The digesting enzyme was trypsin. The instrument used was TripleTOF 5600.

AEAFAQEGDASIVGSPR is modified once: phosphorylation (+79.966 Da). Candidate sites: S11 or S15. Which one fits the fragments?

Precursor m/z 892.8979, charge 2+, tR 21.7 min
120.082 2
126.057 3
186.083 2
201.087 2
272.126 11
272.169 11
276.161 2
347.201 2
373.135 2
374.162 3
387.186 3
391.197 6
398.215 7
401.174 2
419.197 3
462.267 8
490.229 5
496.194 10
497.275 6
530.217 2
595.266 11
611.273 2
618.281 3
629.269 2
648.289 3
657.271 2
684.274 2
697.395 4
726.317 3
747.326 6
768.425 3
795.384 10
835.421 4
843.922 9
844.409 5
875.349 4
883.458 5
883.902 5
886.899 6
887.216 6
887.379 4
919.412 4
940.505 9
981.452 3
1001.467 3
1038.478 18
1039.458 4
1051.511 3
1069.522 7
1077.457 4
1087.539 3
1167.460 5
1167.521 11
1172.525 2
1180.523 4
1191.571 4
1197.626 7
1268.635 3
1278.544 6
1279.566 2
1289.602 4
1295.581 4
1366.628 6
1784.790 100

A fit to y4 at 496.194, y5 at 595.266 and b11 at 1077.457 is obtained with S15 and not with S11. The modification lies on S15, hence AEAFAQEGDASIVGS(ph)PR.

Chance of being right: 0.99
Marked peaks: immonium F 120.082, b2 201.087, b3 272.126, y2 272.169, internal EGDA 373.135, y4-H3PO4 398.215, b4-H2O 401.174, b4 419.197, b5 490.229, y4 496.194, y5-H3PO4 497.275, y5 595.266, b6 618.281, y12 2+ 648.289, y7-H3PO4 697.395, b7 747.326, y8-H3PO4 768.425, y7 795.384, parent-H3PO4 2+ 843.922, y9-H3PO4 883.458, parent-H2O 2+ 883.902, y10-H3PO4 940.505, y9 981.452, y10 1038.478, y11-H3PO4 1069.522, b11 1077.457, y11 1167.521, b12-H2O 1172.525, y13-H3PO4 1268.635, y12-NH3 1278.544, b13 1289.602, y12 1295.581, y13 1366.628, parent 1784.790